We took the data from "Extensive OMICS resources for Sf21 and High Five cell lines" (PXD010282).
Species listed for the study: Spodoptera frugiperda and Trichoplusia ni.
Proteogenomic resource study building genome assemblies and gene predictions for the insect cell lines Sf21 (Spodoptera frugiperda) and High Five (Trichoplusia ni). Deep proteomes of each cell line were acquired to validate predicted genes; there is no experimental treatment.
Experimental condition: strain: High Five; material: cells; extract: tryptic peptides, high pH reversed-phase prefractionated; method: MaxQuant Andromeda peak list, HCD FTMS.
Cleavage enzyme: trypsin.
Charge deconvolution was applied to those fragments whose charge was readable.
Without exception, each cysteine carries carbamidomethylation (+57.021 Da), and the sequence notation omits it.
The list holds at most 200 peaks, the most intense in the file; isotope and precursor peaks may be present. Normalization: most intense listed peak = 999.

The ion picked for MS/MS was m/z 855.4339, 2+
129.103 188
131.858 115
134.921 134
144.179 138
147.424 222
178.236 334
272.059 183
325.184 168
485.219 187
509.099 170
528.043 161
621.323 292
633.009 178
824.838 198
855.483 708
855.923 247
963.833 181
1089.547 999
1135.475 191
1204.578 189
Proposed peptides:
#1 KYTIDPETTSDLAAGK 0.60
#2 anything else 0.40
Measured neutral mass: 1708.853 Da
Marked peaks: 1089.547 (y11), 621.323 (b5), 1204.578 (y12), 129.103 (y1-H2O)